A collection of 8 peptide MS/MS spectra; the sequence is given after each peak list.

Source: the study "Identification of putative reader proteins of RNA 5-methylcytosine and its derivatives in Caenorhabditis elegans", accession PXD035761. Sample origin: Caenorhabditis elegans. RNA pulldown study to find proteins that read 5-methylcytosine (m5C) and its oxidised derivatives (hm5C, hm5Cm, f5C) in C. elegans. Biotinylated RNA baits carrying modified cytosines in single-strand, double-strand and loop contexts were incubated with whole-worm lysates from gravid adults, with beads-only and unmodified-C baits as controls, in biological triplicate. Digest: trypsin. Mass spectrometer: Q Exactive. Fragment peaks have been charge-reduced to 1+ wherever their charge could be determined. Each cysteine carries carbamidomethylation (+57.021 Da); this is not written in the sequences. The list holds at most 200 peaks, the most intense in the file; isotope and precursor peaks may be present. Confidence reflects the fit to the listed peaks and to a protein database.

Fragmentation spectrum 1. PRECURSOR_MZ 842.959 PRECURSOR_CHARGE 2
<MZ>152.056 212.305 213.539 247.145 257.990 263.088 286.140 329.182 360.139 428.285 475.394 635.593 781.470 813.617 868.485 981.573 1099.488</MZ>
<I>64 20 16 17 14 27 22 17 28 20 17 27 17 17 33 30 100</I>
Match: MMIGSLAISPQQPLAK, probable, 90%
Modifications: none | Formula: C74H129N19O21S2 | Calculated monoisotopic mass: 1683.9052 Da | Bond coverage: 5 of 15
Labelled peaks:
m/z 263.088: b_2
m/z 329.182: GSLA internal
m/z 428.285: y_4
m/z 781.470: y_7
m/z 868.485: y_8
m/z 981.573: y_9

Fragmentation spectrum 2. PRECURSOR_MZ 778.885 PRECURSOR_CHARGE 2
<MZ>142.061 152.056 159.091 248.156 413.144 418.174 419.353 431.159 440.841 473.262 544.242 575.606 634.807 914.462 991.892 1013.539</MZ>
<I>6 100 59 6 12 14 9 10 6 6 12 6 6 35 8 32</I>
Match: EDWLVNYVEYVK, probable, 90%
Modifications: none | Formula: C74H105N15O22 | Calculated monoisotopic mass: 1555.7559 Da | Bond coverage: 3 of 11
Labelled peaks:
m/z 159.091: Imm-W
m/z 413.144: b_3-H2O
m/z 431.159: b_3
m/z 544.242: b_4
m/z 914.462: y_7
m/z 1013.539: y_8

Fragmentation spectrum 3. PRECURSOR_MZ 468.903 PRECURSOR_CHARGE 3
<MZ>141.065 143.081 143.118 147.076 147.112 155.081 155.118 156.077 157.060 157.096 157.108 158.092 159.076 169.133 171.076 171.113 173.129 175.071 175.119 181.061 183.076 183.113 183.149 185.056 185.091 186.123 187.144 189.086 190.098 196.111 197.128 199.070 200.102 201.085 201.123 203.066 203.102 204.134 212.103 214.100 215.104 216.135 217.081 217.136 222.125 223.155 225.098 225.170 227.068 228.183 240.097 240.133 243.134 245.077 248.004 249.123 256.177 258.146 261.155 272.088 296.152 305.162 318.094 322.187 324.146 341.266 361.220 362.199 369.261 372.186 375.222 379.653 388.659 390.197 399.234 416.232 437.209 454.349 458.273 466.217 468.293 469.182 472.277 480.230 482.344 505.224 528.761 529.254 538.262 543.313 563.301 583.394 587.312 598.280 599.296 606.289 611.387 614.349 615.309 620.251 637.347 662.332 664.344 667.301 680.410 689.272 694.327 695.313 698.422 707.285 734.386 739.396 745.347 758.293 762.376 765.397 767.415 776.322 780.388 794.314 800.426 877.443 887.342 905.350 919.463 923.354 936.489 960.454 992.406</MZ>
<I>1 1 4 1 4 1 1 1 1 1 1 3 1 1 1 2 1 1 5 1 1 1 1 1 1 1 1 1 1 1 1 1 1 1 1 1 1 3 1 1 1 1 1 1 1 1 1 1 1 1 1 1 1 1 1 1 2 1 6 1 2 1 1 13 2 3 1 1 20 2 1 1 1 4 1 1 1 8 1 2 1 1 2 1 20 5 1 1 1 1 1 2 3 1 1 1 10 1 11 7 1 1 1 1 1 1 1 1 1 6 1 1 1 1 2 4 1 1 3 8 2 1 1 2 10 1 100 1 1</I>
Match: RVLIESSDDEGGK, confident, 99%
Modifications: none | Formula: C57H97N17O24 | Calculated monoisotopic mass: 1403.6892 Da | Bond coverage: 11 of 12
Labelled peaks:
m/z 147.112: y_1
m/z 186.123: y_2-H2O
m/z 204.134: y_2
m/z 228.183: a_2
m/z 256.177: b_2
m/z 261.155: y_3
m/z 318.094: SDD internal
m/z 341.266: a_3
m/z 369.261: b_3
m/z 372.186: y_4-H2O
m/z 388.659: y_8-H2O²⁺
m/z 390.197: y_4
m/z 454.349: a_4
m/z 482.344: b_4
m/z 505.224: y_5
m/z 583.394: a_5
m/z 611.387: b_5
m/z 620.251: y_6
m/z 680.410: b_6-H2O
m/z 689.272: y_7-H2O
m/z 698.422: b_6
m/z 707.285: y_7
m/z 794.314: y_8
m/z 905.350: y_9-H2O
m/z 923.354: y_9

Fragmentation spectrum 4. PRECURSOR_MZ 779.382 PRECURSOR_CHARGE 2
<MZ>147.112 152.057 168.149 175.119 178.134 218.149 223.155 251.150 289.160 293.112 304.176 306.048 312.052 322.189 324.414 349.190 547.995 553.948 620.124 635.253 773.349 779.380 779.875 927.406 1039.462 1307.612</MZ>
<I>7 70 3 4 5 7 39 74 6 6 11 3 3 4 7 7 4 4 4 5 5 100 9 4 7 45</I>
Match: HLASAATEEEVAMAK, probable, 90%
Modifications: none | Formula: C65H108N18O24S | Calculated monoisotopic mass: 1556.7505 Da | Bond coverage: 6 of 14
Labelled peaks:
m/z 147.112: y_1
m/z 218.149: y_2
m/z 223.155: a_2
m/z 251.150: b_2
m/z 304.176: b_3-H2O
m/z 322.189: b_3
m/z 349.190: y_3
m/z 779.380: parent²⁺
m/z 779.875: parent²⁺+i
m/z 1039.462: b_10
m/z 1307.612: y_13

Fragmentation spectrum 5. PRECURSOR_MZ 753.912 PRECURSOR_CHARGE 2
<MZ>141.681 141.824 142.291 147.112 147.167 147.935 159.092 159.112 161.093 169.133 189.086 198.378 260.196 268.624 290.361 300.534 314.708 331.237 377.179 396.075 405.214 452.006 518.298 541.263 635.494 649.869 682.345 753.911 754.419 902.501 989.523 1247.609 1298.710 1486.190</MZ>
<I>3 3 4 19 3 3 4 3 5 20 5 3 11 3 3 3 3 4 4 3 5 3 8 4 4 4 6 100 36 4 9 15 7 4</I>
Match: (pyro)-QPPVLSDERIELK, confident, 99%
Modifications: cyclisation to pyroglutamate on the N-terminus | Formula: C67H111N17O22 | Calculated monoisotopic mass: 1505.8090 Da | Bond coverage: 6 of 12
Labelled peaks:
m/z 147.112: y_1
m/z 260.196: y_2
m/z 405.214: b_4
m/z 518.298: b_5
m/z 649.869: y_11²⁺
m/z 753.911: parent²⁺
m/z 754.419: parent²⁺+i
m/z 902.501: y_7
m/z 989.523: y_8
m/z 1247.609: b_11
m/z 1298.710: y_11

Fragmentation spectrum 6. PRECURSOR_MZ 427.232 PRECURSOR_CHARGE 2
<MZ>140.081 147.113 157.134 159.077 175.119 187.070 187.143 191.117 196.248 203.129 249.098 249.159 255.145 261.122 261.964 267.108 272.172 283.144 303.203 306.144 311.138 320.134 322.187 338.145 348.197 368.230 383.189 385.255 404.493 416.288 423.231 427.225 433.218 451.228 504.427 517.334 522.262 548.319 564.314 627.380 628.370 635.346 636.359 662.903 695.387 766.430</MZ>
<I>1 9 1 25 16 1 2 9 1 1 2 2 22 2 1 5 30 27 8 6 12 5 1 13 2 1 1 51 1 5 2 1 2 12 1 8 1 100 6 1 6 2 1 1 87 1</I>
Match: SAFYIPR, confident, 99%
Modifications: none | Formula: C41H60N10O10 | Calculated monoisotopic mass: 852.4494 Da | Bond coverage: 6 of 6
Labelled peaks:
m/z 159.077: b_2
m/z 175.119: y_1
m/z 255.145: y_2-NH3
m/z 272.172: y_2
m/z 283.144: FY-CO internal
m/z 306.144: b_3
m/z 311.138: FY internal
m/z 348.197: y_5²⁺
m/z 368.230: y_3-NH3
m/z 385.255: y_3
m/z 548.319: y_4
m/z 695.387: y_5
m/z 766.430: y_6

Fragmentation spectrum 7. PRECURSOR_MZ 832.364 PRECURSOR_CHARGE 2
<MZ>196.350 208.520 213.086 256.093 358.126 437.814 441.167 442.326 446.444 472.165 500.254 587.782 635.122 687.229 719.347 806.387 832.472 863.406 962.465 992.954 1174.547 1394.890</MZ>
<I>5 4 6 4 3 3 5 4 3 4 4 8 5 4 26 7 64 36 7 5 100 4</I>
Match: ASDSEPDVGSPMTNTR, probable, 90%
Modifications: none | Formula: C65H106N20O29S | Calculated monoisotopic mass: 1662.7155 Da | Bond coverage: 5 of 15
Labelled peaks:
m/z 213.086: PD internal
m/z 256.093: b_3-H2O
m/z 472.165: b_5-H2O
m/z 587.782: y_11²⁺
m/z 719.347: y_6
m/z 806.387: y_7
m/z 863.406: y_8
m/z 962.465: y_9
m/z 1174.547: y_11

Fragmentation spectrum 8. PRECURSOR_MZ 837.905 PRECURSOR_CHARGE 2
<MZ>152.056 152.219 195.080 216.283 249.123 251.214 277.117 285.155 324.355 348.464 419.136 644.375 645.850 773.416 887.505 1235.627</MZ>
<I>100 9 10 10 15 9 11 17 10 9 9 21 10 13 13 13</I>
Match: EFYSDFLEAGLVER, probable, 90%
Modifications: none | Formula: C77H111N17O25 | Calculated monoisotopic mass: 1673.7937 Da | Bond coverage: 4 of 13
Labelled peaks:
m/z 249.123: a_2
m/z 277.117: b_2
m/z 644.375: y_6
m/z 773.416: y_7
m/z 1235.627: y_11